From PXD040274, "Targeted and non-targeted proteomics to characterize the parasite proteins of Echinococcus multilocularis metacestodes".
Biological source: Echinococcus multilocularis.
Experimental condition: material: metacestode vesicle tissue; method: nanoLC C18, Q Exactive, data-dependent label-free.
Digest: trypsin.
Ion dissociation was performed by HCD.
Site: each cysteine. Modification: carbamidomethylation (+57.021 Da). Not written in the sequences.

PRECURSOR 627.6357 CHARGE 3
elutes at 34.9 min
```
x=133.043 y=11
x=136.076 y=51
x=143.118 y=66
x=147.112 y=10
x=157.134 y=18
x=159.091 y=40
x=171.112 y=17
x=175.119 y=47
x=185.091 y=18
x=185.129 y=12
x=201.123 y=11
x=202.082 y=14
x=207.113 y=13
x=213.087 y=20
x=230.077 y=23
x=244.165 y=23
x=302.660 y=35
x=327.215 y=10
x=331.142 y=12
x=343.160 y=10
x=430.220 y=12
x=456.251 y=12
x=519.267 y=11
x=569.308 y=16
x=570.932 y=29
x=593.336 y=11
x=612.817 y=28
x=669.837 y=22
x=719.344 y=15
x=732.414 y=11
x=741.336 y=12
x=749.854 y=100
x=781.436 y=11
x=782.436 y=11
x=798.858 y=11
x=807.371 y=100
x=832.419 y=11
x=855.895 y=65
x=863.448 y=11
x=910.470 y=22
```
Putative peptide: AVPDCNSAWMGTFIRR
Est. probability: 90%
Modified residues: only the fixed ones | Molecular formula: C81H125N25O23S2 | Share of listed intensity explained: 65% | Backbone bonds with an ion: 7 of 15 | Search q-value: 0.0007 | From protein: Acetyltransferase component of pyruvate dehydrogenase complex (EmuJ_000321550, A0A068XV20) | Taxon: Echinococcus multilocularis | Precursor neutral mass: 1879.885 Da | Order taken from the database: A1-V2, A8-R15
Peak assignments: 807.371 y13++; 749.854 y12++; 143.118 a2+; 855.895 y14++; 175.119 y1+; 159.091 immonium W; 570.932 y14+++; 612.817 y10++; 669.837 y11++; 213.087 PD internal; 185.091 PD-CO internal; 171.112 b2+; 569.308 y9++; 202.082 NS internal; 741.336 y12-NH3++; 863.448 y7-NH3+; 133.043 immonium C(cam); 732.414 y6-NH3+; 798.858 y13-NH3++